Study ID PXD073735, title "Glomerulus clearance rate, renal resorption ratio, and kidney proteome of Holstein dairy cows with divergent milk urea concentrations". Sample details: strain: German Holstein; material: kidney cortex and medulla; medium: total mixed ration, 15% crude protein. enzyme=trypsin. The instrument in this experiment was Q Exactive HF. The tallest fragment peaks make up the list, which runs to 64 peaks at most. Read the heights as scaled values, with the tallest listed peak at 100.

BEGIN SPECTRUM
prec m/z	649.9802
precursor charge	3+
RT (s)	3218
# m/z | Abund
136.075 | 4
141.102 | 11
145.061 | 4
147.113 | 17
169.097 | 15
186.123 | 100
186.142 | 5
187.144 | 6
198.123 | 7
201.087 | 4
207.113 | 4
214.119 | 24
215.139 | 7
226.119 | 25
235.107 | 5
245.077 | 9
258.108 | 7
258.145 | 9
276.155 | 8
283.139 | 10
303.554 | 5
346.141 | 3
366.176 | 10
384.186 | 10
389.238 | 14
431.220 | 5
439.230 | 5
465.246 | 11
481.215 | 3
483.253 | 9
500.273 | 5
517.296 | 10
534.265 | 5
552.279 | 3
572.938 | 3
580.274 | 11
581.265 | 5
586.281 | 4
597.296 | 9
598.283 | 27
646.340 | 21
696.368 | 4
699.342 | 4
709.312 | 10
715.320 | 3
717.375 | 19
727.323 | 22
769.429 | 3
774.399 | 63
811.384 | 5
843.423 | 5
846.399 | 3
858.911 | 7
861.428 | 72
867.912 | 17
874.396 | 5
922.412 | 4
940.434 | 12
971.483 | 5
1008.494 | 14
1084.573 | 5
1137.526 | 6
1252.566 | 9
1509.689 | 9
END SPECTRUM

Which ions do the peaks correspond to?
ion	m/z
y1 +K	147.113
y2 +E	276.155
y3 +L	389.238
y4 +Q	517.296
y5 +E	646.340
y6 +A	717.375
y7 +G	774.399
y8 +S	861.428
y8²⁺	431.220
y9 +F	1008.494
y11 +DE	1252.566
y14 +GTV	1509.689
y16²⁺ +PQ	867.912
b2 +NV	214.119
b4 +PQ	439.230
b6 +GT	597.296
b7 +V	696.368
b8 +D	811.384
b9 +E	940.434
y2-H2O	258.145
y4-NH3	500.273
y8-H2O	843.423
y16-H2O²⁺	858.911
b6-NH3	580.274
a2	186.123
int(SG)	145.061
int(PQ-CO)	198.123
int(AE)	201.087
int(FS-CO)	207.113
int(PQ)	226.119
int(FS)	235.107
int(DE)	245.077
int(EQ)	258.108
int(PQG)	283.139
int(PQGT)	384.186
int(PQGTV)	483.253
int(PQGTVD)	598.283

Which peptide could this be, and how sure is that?
NVPQGTVDEFSGAEQLEK 0.99

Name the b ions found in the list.
b2, b4, b6, b7, b8 and b9.

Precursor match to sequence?
The error is -1.7 ppm relative to the theoretical m/z of 649.9813.

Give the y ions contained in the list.
y1, y2, y3, y4, y5, y6, y7, y8, y9, y11, y14 and y16.